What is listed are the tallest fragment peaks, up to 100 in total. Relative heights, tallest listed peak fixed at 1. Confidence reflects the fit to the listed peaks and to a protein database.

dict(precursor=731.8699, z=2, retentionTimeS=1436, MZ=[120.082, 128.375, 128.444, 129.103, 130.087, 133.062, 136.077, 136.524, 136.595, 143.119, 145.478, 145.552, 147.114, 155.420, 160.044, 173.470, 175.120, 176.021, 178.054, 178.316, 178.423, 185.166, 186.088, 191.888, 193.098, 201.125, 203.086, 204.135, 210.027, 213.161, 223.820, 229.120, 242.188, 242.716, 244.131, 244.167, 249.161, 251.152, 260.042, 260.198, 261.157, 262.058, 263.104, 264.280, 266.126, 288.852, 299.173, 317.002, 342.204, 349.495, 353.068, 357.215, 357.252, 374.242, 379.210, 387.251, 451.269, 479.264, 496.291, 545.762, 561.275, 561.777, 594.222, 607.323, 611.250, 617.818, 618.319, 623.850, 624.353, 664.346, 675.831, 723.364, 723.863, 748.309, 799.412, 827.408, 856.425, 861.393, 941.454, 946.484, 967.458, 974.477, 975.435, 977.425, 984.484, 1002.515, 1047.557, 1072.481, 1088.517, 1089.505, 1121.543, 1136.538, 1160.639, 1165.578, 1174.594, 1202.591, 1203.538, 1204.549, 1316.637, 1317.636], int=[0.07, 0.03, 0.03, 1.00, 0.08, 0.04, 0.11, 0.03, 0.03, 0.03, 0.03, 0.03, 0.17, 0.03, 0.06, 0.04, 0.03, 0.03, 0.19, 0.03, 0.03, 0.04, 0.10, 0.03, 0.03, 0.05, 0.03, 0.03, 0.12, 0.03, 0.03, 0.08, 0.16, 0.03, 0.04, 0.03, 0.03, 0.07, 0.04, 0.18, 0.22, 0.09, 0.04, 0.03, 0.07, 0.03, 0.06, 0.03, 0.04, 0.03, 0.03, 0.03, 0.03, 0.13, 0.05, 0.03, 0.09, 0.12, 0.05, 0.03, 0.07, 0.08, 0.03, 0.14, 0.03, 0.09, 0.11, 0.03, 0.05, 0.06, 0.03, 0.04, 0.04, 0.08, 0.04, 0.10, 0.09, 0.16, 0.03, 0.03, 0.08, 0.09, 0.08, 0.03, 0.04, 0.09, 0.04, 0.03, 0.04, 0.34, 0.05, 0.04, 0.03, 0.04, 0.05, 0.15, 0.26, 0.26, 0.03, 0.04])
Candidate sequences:
1. IDIHQGYFDLKN 0.99
Mods: none
Chemical formula: C67H99N17O20
Explained intensity: 36%
Bond coverage: 10 of 11
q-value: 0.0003
Stretches of unproven order: I1-D2
Assignments:
m/z 120.082: F immonium
m/z 133.062: y1
m/z 136.077: Y immonium
m/z 201.125: a2
m/z 229.120: b2
m/z 244.131: y2-NH3
m/z 261.157: y2
m/z 342.204: b3
m/z 357.215: y3-NH3
m/z 374.242: y3
m/z 379.210: int IHQ
m/z 451.269: a4
m/z 479.264: b4
m/z 561.275: y9^2
m/z 561.777: y9^2 13C
m/z 607.323: b5
m/z 617.818: y10^2
m/z 618.319: y10^2 13C
m/z 664.346: b6
m/z 723.364: precursor-NH3^2
m/z 723.863: precursor-NH3^2 13C
m/z 799.412: a7
m/z 827.408: b7
m/z 856.425: y7
m/z 946.484: a8
m/z 967.458: y8-NH3
m/z 974.477: b8
m/z 984.484: y8
m/z 1072.481: b9-NH3
m/z 1089.505: b9
m/z 1121.543: y9
m/z 1174.594: a10
m/z 1202.591: b10

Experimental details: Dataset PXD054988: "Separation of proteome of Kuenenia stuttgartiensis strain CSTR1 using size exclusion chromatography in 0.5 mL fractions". The sample was sourced from Candidatus Kuenenia stuttgartensis. Sample details: run type: fraction series; strain: CSTR1; material: cell extract; extract: size exclusion fraction F3 (0.5 mL); fraction: F3. The digesting enzyme was trypsin. Setup: Orbitrap Fusion, HCD.